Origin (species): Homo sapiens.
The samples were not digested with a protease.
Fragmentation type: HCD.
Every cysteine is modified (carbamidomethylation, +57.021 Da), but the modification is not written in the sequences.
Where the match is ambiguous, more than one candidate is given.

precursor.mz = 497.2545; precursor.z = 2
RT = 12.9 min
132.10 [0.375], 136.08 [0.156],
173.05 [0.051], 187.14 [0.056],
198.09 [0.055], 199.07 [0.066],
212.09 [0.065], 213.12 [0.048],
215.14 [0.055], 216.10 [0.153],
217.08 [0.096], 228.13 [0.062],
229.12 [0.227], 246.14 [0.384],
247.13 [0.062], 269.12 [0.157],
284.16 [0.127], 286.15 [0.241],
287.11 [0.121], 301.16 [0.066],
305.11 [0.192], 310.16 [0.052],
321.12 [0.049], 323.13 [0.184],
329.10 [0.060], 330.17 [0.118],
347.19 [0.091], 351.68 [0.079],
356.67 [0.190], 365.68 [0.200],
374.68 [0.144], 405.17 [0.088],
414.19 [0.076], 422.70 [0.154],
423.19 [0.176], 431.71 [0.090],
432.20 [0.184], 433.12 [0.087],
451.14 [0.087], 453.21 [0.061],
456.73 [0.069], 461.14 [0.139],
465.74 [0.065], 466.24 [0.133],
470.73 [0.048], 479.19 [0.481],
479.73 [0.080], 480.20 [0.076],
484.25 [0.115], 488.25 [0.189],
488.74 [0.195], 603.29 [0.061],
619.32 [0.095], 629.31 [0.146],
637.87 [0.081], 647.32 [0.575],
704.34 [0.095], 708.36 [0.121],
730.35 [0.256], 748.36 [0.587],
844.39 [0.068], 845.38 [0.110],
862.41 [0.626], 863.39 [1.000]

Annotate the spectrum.
y1 (132.10), y2 (246.14), y3 (347.19), y6 (708.36), b2 (286.15), b4 (484.25), b5 (647.32), b6 (748.36), b6²⁺ (374.68), b7 (862.41), b7²⁺ (431.71), y2-H2O (228.13), y2-NH3 (229.12), y3-NH3 (330.17), b2-NH3 (269.12), b4-H2O (466.24), b5-H2O (629.31), b6-H2O (730.35), b6-H2O²⁺ (365.68), b7-H2O (844.39), b7-NH3 (845.38), b7-H2O²⁺ (422.70), b7-NH3²⁺ (423.19), a5 (619.32), p-H2O²⁺ (488.25), p-NH3²⁺ (488.74), int(TN-H2O) (198.09), int(TN) (216.10), int(TYTN) (480.20), imm Y (136.08)

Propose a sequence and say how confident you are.
1) ERPTYTNL, probability 0.99

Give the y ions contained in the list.
y1, y2, y3 and y6.

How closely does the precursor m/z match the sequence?
The computed m/z is 497.2536; the error is therefore +1.7 ppm.

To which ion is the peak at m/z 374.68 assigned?
The peak at m/z 374.68 is assigned to b6²⁺, which represents the first 6 residues (ERPTYT), charge 2+.